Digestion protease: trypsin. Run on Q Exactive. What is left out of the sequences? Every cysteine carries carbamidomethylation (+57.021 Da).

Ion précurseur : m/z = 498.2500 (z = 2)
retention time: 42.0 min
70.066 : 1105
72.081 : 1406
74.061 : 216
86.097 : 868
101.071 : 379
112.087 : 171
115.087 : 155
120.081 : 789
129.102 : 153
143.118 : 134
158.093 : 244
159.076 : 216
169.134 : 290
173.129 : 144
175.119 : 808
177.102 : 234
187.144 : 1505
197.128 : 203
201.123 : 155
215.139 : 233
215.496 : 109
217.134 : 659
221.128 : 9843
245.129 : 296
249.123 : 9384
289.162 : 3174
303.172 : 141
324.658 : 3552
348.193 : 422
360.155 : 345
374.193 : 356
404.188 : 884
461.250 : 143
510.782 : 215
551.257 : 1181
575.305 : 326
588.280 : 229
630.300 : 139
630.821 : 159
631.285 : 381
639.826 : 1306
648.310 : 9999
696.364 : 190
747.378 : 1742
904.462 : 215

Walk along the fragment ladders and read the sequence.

Precursor m/z 498.2500 at 2+ works out to 994.485 Da neutral mass.

y ladder, read from the C-terminal end, beginning with water plus a proton (19.018):
y1 175.119: +156.101 = R
y? 289.162: +114.043 = a gap consistent with N, or G + G
y? 404.188: +115.026 = D
y? 551.257: +147.069 = F
y? 648.310: +97.053 = P
y? 747.378: +99.068 = V
Mass difference, last y ion to MH+: 248.11 = a gap, perhaps F + T

b series | from N-terminus | start H+ (1.007):
b2 249.123: +248.116 = a gap, perhaps F + T
b3 348.193: +99.070 = V

Putting the steps together: [248.116 Da]VPFD[114.043 Da]R. This is not a full sequence.

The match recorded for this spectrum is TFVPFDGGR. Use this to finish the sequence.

The gap of 248.116 is TF, calculated 248.116.
The gap of 114.043 is GG, calculated 114.043.
The whole peptide comes to 994.487 Da, against 994.485 measured.

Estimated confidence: almost certain
Fragment annotation:
| m/z | ion |
|---|---|
| 648.310 | y6 |
| 221.128 | a2 |
| 249.123 | b2 |
| 324.658 | y6 2+ |
| 289.162 | y3 |
| 747.378 | y7 |
| 72.081 | imm(V) |
| 551.257 | y5 |
| 70.066 | imm(P) |
| 404.188 | y4 |
| 175.119 | y1 |
| 120.081 | imm(F) |
| 217.134 | int PF-CO |
| 348.193 | b3 |
| 631.285 | y6-NH3 |
| 374.193 | y7 2+ |
| 360.155 | int PFD |
| 245.129 | int PF |
| 169.134 | int VP-CO |
| 158.093 | y1-NH3 |
| 74.061 | a1 |
| 197.128 | int VP |
| 112.087 | imm(R-NH3) |
| 630.300 | y6-H2O |